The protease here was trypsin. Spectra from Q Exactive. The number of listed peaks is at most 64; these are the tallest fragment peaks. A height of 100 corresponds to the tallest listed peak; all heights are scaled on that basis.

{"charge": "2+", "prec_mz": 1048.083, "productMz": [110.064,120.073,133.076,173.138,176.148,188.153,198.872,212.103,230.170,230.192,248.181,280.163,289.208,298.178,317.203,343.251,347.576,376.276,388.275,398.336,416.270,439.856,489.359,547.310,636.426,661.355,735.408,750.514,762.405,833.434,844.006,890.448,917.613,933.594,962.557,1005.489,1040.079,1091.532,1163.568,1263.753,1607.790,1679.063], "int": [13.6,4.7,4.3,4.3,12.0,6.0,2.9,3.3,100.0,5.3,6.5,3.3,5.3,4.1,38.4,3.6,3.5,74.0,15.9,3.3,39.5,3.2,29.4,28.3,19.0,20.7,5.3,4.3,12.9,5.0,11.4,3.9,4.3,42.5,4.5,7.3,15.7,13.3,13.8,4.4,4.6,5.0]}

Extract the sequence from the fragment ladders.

Neutral precursor mass: 2094.151 Da, from m/z 1048.083 at charge 2+.

Take water plus a proton (19.018) as the start and read the y series from the C-terminus:
y1 376.276: +357.258 = K(+229.16)
y2 489.359: +113.083 = L/I
y3 636.426: +147.067 = F
y? 933.594: +297.168 = residues left unassigned
Mass difference, last y ion to MH+: 1161.56 = residues left unassigned

For the b series, read from the N-terminus and start from a proton (1.007):
b1 317.203: +316.196 = S with the terminal +229.16
b2 416.270: +99.067 = V
b3 547.310: +131.040 = M
b4 661.355: +114.045 = N
b5 762.405: +101.050 = T
b6 833.434: +71.029 = A
b7 890.448: +57.014 = G
b9 1091.532: +201.084 = a gap, perhaps N + S

Given the precursor mass, the b ion at 1091.532 and the y ion at 933.594 break bonds that are 71.04 apart: A

So far the sequence reads (tmt)-SVMNTAG[201.084]A[297.168]FLK(tmt), with masses in place of the unread parts. Mass does not tell L from I, so L stands for either.

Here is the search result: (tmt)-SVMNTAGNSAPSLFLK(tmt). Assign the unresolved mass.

- NS: calculated 201.075, observed 201.084
- PSL: calculated 297.169, observed 297.168
Whole peptide: calculated 2094.155 Da, measured 2094.151.

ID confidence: 99%
Identified fragments: intact tag = 230.170, internal PSL-H2O = 280.163, a1 = 289.208, internal PSL = 298.178, b1 = 317.203, y1 = 376.276, a2 = 388.275, b2 = 416.270, y2 = 489.359, b3 = 547.310, y3 = 636.426, b4 = 661.355, b5 = 762.405, b6 = 833.434, b7 = 890.448, y6 = 933.594, b9 = 1091.532